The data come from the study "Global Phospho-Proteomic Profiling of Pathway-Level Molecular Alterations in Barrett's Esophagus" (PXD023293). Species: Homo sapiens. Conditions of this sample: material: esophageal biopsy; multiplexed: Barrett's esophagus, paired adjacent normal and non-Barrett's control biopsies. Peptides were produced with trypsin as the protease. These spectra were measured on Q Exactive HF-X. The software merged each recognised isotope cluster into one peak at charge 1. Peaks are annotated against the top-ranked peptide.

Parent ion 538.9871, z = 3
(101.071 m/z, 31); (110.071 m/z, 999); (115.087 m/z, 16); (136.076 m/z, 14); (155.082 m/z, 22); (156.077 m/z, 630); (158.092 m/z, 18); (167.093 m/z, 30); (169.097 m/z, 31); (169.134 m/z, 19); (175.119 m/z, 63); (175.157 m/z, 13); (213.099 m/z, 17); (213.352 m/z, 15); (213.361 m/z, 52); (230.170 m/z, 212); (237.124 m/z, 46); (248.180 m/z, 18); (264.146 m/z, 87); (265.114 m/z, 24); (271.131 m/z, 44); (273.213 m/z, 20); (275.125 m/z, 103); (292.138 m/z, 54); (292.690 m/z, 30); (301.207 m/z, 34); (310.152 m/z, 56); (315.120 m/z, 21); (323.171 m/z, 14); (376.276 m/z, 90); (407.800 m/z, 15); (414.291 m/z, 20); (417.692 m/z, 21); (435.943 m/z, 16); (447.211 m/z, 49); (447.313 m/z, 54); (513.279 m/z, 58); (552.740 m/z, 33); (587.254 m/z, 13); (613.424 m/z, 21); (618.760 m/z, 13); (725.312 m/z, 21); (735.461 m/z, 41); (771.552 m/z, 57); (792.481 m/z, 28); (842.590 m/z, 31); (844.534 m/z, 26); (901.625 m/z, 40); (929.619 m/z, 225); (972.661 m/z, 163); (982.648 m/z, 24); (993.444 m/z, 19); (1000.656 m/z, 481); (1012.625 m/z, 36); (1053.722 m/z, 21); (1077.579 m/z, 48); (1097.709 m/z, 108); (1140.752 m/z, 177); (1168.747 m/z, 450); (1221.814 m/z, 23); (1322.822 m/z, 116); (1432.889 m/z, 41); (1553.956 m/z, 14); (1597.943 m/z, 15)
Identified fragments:
| m/z | ion |
|---|---|
| 110.071 | imm. H |
| 155.082 | internal PG |
| 156.077 | y1 |
| 169.097 | internal AP |
| 230.170 | cleaved tag |
| 273.213 | a1 |
| 275.125 | y2-18 |
| 292.138 | internal PGH |
| 301.207 | b1 |
| 323.171 | internal PAPG |
| 414.291 | b2 |
| 447.211 | y4 |
| 771.552 | b3 |
| 842.590 | b4 |
| 901.625 | a5 |
| 929.619 | b5 |
| 972.661 | a6 |
| 982.648 | b6-18 |
| 1000.656 | b6 |
| 1097.709 | b7 |
| 1140.752 | a8 |
| 1168.747 | b8 |
| 1322.822 | b10 |
Rank 1: (tmt)-ALK(tmt)ASAPAPGHH
P(correct): 99%
Not ruled out: none in contention
Elemental formula: C67[13C]8H121N19[15N]2O18
Precursor error: -0.8 ppm
Cleavages seen: 10 of 11
Source protein: ATP synthase F(0) complex subunit j, mitochondrial (ATP5MJ, P56378)
Residues: 47-58
Neutral mass: 1613.939 Da
Residues the ladder does not order: P9-G10